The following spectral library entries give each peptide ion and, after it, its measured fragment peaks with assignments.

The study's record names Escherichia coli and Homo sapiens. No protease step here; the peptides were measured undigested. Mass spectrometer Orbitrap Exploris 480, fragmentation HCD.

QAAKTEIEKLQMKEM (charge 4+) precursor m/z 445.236
110.071	3	?
116.071	3	?
120.081	7	?
129.102	46	?
133.032	2	?
136.076	4	?
149.045	4	?
150.058	7	y1
154.097	2	?
155.082	8	?
167.055	4	?
173.129	4	?
182.092	4	b2-18
183.076	2	b2-17
195.113	3	?
197.128	4	?
200.139	4	?
203.103	3	?
213.087	2	?
215.140	5	?
225.044	2	?
231.097	3	?
240.134	6	?
253.130	2	b3-18
260.142	3	?
261.090	6	y2-18
341.018	11	?
359.029	37	?
367.271	9	?
381.226	2	b4-18
382.210	2	b4-17
407.194	4	y3
409.292	28	?
427.303	100	?
429.089	8	?
440.731	5	precursor-18(4+)
440.983	6	precursor-17(4+)
454.241	3	y7(2+)
465.248	2	?
483.256	4	b5-17
501.284	2	internal KLQM
503.272	2	y12(3+)
509.752	2	y8-18(2+)
510.268	2	?
518.764	4	y8(2+)
537.959	2	?
538.229	4	y4
543.629	4	b14(3+)
554.328	4	?
575.307	5	y9(2+)
592.362	2	?
594.284	2	?
612.299	6	b6-17
613.293	2	?
630.328	2	?
649.278	2	y5-17
666.288	2	y5
690.350	3	y11(2+)
724.398	2	b7-18
758.426	2	?
779.377	4	y6
854.440	2	b8-17
907.471	2	y7
1036.514	2	y8
Probability correct: 0.99